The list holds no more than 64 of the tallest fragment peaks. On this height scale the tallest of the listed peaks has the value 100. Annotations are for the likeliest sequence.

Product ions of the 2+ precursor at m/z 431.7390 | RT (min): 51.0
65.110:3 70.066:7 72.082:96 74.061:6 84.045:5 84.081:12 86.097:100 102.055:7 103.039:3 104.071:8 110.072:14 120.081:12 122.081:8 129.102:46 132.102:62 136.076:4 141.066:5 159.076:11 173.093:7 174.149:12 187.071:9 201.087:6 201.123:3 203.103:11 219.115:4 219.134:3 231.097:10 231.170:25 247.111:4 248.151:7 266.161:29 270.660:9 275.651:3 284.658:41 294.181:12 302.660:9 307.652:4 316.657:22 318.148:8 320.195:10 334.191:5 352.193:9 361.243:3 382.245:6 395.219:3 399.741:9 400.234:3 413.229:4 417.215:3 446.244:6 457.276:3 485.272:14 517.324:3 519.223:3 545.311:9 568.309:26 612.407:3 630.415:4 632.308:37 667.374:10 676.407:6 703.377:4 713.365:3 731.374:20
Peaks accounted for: 72.082 -> immonium V | 84.045 -> immonium E-H2O | 84.081 -> immonium K-NH3 | 86.097 -> immonium L/I | 102.055 -> immonium E | 132.102 -> y1 | 159.076 -> a2 | 187.071 -> b2 | 219.115 -> int. M(ox)V-CO | 231.170 -> y2 | 247.111 -> int. M(ox)V | 307.652 -> b6-H2O 2+ | 316.657 -> b6 2+ | 318.148 -> int. GIM(ox) | 399.741 -> precursor-CH4SO 2+ | 417.215 -> int. GIM(ox)V | 446.244 -> int. KGIM(ox) | 457.276 -> a5 | 485.272 -> b5 | 568.309 -> b6-CH4SO | 612.407 -> y6-CH4SO | 632.308 -> b6 | 667.374 -> b7-CH4SO | 676.407 -> y6 | 703.377 -> a7 | 713.365 -> b7-H2O | 731.374 -> b7
Sequence: GEKGIM(ox)VL (98%)
Molecular formula: C37H67N9O12S | Precursor error: +0.5 ppm | Share of listed intensity explained: 60% | Protein: H/ACA ribonucleoprotein complex subunit 2 (NHP2, Q9NX24) | Location: 74-81

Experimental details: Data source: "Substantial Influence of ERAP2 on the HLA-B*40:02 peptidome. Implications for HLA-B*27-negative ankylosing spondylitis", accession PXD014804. Sample source (organism): Homo sapiens. No protease was used to prepare these peptides. Spectra were recorded on Q Exactive using HCD fragmentation.